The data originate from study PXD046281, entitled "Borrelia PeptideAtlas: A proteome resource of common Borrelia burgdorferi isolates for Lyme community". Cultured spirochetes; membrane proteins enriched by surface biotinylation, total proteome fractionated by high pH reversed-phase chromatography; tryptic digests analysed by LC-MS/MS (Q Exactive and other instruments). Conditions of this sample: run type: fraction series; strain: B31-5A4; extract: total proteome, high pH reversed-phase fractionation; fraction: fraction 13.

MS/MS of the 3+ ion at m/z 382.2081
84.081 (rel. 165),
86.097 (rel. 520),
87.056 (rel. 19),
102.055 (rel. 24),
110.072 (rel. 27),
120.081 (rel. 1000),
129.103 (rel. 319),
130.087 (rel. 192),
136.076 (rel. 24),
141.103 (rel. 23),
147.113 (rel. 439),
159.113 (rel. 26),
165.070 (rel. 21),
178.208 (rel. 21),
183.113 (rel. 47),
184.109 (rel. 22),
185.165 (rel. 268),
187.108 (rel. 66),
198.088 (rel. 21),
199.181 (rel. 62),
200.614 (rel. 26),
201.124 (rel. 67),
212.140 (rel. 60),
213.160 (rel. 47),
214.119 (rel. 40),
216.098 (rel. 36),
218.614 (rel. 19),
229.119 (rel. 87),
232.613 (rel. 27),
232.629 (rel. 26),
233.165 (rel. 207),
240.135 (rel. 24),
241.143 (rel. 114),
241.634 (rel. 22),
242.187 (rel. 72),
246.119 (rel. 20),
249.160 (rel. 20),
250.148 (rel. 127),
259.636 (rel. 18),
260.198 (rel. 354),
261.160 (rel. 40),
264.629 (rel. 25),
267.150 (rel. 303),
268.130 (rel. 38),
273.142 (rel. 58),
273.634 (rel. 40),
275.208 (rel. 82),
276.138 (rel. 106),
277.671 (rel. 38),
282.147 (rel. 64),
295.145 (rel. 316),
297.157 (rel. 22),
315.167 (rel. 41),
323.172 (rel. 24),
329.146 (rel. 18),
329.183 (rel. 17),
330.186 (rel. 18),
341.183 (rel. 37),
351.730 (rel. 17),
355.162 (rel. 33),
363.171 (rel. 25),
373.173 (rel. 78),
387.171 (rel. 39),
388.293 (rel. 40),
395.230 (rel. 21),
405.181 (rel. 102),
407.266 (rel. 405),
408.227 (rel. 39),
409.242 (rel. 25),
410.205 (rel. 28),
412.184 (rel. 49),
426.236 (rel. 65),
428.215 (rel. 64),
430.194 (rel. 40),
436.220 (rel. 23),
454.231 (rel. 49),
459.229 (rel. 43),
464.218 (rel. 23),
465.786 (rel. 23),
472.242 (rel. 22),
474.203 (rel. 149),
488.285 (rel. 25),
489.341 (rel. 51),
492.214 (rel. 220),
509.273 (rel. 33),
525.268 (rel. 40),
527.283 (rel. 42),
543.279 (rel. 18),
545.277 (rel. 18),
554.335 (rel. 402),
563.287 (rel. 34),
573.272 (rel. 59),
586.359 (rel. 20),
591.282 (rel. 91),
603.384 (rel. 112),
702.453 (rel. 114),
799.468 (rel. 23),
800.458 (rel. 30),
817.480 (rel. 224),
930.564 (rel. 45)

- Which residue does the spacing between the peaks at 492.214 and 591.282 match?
  The step is 99.068; valine (V) has residue mass 99.068 and matches it.

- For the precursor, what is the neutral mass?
  1143.602 Da, from (m/z − 1.00728) × 3.

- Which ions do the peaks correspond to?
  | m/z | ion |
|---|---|
| 84.081 | imm(K-NH3) |
| 86.097 | imm(L/I) |
| 102.055 | imm(E) |
| 120.081 | imm(F) |
| 129.103 | y1-H2O |
| 130.087 | y1-NH3 |
| 147.113 | y1 |
| 159.113 | int(SV-CO) |
| 187.108 | int(SV) |
| 212.140 | b2-CH4SO |
| 233.165 | int(FI-CO) |
| 242.187 | y2-H2O |
| 260.198 | y2 |
| 261.160 | int(FI) |
| 267.150 | int(FF-CO) |
| 276.138 | b2 |
| 277.671 | y4^2 |
| 295.145 | int(FF) |
| 341.183 | b3-CH4SO |
| 387.171 | b3-H2O |
| 405.181 | b3 |
| 407.266 | y3 |
| 408.227 | int(FFI) |
| 426.236 | y7-H2O^2 |
| 428.215 | b4-CH4SO |
| 464.218 | a4 |
| 474.203 | b4-H2O |
| 492.214 | b4 |
| 527.283 | b5-CH4SO |
| 554.335 | y4 |
| 563.287 | a5 |
| 573.272 | b5-H2O |
| 591.282 | b5 |

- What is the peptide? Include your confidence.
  {"M(ox)KESVFFIK": 0.99}

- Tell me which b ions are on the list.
  b2, b3, b4 and b5.

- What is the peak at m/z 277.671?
  It is y4^2 at m/z 277.671: the last 4 residues (FFIK), charge 2+.